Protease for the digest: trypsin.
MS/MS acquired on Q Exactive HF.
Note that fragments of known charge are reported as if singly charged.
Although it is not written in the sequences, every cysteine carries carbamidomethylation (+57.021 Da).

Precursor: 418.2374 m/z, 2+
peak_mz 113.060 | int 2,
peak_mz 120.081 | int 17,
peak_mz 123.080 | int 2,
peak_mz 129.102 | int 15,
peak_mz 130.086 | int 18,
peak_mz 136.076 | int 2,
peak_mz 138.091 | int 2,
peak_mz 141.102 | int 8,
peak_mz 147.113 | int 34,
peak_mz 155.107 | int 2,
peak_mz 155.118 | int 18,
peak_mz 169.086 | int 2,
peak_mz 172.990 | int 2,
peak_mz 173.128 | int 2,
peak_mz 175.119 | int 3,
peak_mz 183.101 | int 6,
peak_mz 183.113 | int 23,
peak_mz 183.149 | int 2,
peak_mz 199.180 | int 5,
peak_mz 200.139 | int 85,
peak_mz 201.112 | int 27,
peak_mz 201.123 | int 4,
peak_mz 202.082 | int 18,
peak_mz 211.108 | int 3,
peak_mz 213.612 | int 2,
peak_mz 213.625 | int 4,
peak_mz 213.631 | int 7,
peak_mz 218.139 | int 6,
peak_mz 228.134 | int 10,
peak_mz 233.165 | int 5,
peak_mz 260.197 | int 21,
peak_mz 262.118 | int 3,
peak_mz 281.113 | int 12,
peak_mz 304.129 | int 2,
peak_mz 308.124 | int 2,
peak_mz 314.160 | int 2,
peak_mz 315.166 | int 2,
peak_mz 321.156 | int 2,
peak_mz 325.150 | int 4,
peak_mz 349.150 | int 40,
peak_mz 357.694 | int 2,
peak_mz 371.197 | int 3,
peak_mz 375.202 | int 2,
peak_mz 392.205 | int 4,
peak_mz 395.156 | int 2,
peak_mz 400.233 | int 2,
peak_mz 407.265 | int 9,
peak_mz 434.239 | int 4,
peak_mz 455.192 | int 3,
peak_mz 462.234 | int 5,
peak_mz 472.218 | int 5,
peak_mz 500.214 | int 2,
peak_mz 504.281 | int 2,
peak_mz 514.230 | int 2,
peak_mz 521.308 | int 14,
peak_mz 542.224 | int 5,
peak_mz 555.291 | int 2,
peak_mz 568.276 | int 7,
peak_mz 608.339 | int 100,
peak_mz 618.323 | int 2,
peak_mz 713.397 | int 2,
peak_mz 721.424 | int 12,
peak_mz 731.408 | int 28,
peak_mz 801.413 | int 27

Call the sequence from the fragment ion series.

Taking the precursor at m/z 418.2374 with its charge of 2+, we get a neutral mass of 834.460 Da.

The y ladder begins at 19.018 (water plus a proton) and is read from the C-terminus:
y1 147.113: +128.095 = K
y2 260.197: +113.084 = L/I
y3 407.265: +147.068 = F
y4 521.308: +114.043 = N
y5 608.339: +87.031 = S
y6 721.424: +113.085 = L/I
Interval from the last y ion to the full peptide (MH+): 114.04 = N

Starting from a proton (1.007), the b series reads from the N-terminus:
b2 228.134: +227.127 = tentatively A + R, or L/I + N, or Q + V, order unknown
b3 315.166: +87.032 = S

Matched to NLSNFIK, 834.460 Da calc. Telling L from I takes more than these masses.

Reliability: confident
Fragment ions:
y5 608.339
a2 200.139
internal SNF 349.150
y1 147.113
internal LS-H2O 183.113
y2 260.197
internal SN 202.082
y1-NH3 130.086
imm F 120.081
y1-H2O 129.102
y4 521.308
y6 721.424
b2 228.134
y3 407.265
internal LSNF 462.234
internal LS 201.123
internal NF 262.118
b2-NH3 211.108
b3 315.166
internal NFI 375.202
y4-NH3 504.281
internal LS-CO 173.128